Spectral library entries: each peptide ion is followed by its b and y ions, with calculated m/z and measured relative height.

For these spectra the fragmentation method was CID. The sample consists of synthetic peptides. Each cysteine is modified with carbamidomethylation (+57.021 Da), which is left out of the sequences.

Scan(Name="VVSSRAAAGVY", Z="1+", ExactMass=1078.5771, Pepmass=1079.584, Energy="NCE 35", peak_list={338.171: (5, "y3"), 373.208: (2, "b4"), 409.208: (7, "y4"), 480.245: (19, "y5"), 529.309: (367, "b5"), 551.282: (14, "y6"), 600.346: (97, "b6"), 671.383: (134, "b7"), 707.383: (133, "y7"), 742.421: (138, "b8"), 794.416: (155, "y8"), 799.442: (376, "b9"), 881.448: (278, "y9"), 898.510: (1000, "b10"), 980.516: (22, "y10")})

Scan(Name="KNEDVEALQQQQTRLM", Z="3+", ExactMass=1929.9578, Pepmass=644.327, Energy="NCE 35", peak_list={243.145: (4, "b2"), 244.111: (4, "b4²⁺"), 260.649: (2, "y4²⁺"), 263.142: (104, "y2"), 324.679: (5, "y5²⁺"), 358.167: (4, "b6²⁺"), 372.188: (5, "b3"), 388.708: (11, "y6²⁺"), 393.685: (22, "b7²⁺"), 419.243: (113, "y3"), 450.227: (73, "b8²⁺"), 452.737: (22, "y7²⁺"), 487.215: (16, "b4"), 514.256: (59, "b9²⁺"), 516.766: (68, "y8²⁺"), 520.291: (155, "y4"), 573.308: (36, "y9²⁺"), 578.286: (88, "b10²⁺"), 586.283: (44, "b5"), 608.827: (18, "y10²⁺"), 648.350: (10, "y5"), 673.348: (31, "y11²⁺"), 706.344: (176, "b12²⁺"), 715.326: (44, "b6"), 756.868: (145, "b13²⁺"), 776.408: (79, "y6"), 780.396: (9, "y13²⁺"), 786.363: (82, "b7"), 844.917: (31, "y14²⁺"), 891.461: (1000, "b15²⁺"), 899.447: (75, "b8"), 901.939: (25, "y15²⁺"), 904.467: (57, "y7"), 1027.505: (43, "b9"), 1032.526: (22, "y8"), 1145.609: (3, "y9"), 1155.564: (14, "b10"), 1283.623: (5, "b11"), 1345.689: (1, "y11")})

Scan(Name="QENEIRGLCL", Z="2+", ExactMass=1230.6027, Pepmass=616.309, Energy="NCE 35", peak_list={258.108: (92, "b2"), 292.133: (1000, "y2"), 366.215: (5, "y6²⁺"), 372.151: (62, "b3"), 405.217: (44, "y3"), 414.204: (76, "b7²⁺"), 462.238: (332, "y4"), 470.746: (125, "b8²⁺"), 501.194: (90, "b4"), 550.761: (866, "b9²⁺"), 552.279: (64, "y9²⁺"), 618.339: (4, "y5"), 731.423: (552, "y6"), 770.379: (173, "b6"), 827.401: (28, "b7"), 860.466: (106, "y7"), 940.485: (695, "b8"), 974.509: (351, "y8"), 1100.515: (18, "b9"), 1103.551: (17, "y9")})

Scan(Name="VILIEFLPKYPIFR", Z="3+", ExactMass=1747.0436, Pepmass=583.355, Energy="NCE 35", peak_list={175.119: (1, "y1"), 213.160: (142, "b2"), 266.666: (6, "y4²⁺"), 322.187: (1, "y2"), 326.244: (49, "b3"), 348.197: (2, "y5²⁺"), 412.245: (4, "y6²⁺"), 435.271: (2, "y3"), 439.328: (16, "b4"), 460.771: (44, "y7²⁺"), 517.313: (18, "y8²⁺"), 527.339: (3, "b9²⁺"), 532.324: (14, "y4"), 568.370: (14, "b5"), 590.847: (14, "y9²⁺"), 608.871: (5, "b10²⁺"), 655.369: (101, "y10²⁺"), 657.397: (3, "b11²⁺"), 695.388: (7, "y5"), 711.911: (224, "y11²⁺"), 713.939: (7, "b12²⁺"), 715.439: (11, "b6"), 768.453: (1000, "y12²⁺"), 787.473: (1, "b13²⁺"), 823.482: (1, "y6"), 824.995: (94, "y13²⁺"), 828.523: (12, "b7"), 920.535: (7, "y7"), 925.576: (1, "b8"), 1033.619: (1, "y8"), 1053.671: (3, "b9"), 1180.688: (1, "y9"), 1216.734: (2, "b10"), 1309.730: (1, "y10")})

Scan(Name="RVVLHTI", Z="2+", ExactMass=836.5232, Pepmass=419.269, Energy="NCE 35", peak_list={132.102: (8, "y1"), 233.150: (172, "y2"), 242.150: (1, "y4²⁺"), 256.177: (1, "b2"), 303.198: (290, "b5²⁺"), 341.218: (4, "y6²⁺"), 353.722: (1000, "b6²⁺"), 355.245: (50, "b3"), 370.208: (36, "y3"), 468.329: (139, "b4"), 483.293: (9, "y4"), 582.361: (3, "y5"), 605.388: (395, "b5"), 681.429: (9, "y6"), 706.436: (13, "b6")})

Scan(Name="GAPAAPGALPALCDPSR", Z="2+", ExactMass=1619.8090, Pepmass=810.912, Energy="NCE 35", peak_list={262.151: (3, "y2"), 297.156: (38, "b4"), 359.204: (63, "y3"), 368.193: (232, "b5"), 458.221: (10, "y8²⁺"), 465.246: (25, "b6"), 474.231: (11, "y4"), 522.267: (21, "b7"), 550.282: (9, "y10²⁺"), 593.304: (62, "b8"), 627.319: (553, "y12²⁺"), 634.261: (43, "y5"), 662.838: (122, "y13²⁺"), 698.356: (18, "y14²⁺"), 706.388: (280, "b9"), 746.882: (801, "y15²⁺"), 747.345: (801, "y6"), 782.401: (42, "y16²⁺"), 803.441: (7, "b10"), 818.383: (9, "y7"), 874.478: (18, "b11"), 915.435: (519, "y8"), 987.562: (34, "b12"), 1028.519: (120, "y9"), 1099.556: (37, "y10"), 1147.593: (22, "b13"), 1156.578: (42, "y11"), 1253.631: (1000, "y12"), 1262.620: (36, "b14"), 1324.668: (37, "y13"), 1359.673: (6, "b15"), 1395.705: (8, "y14"), 1446.705: (8, "b16"), 1492.758: (4, "y15")})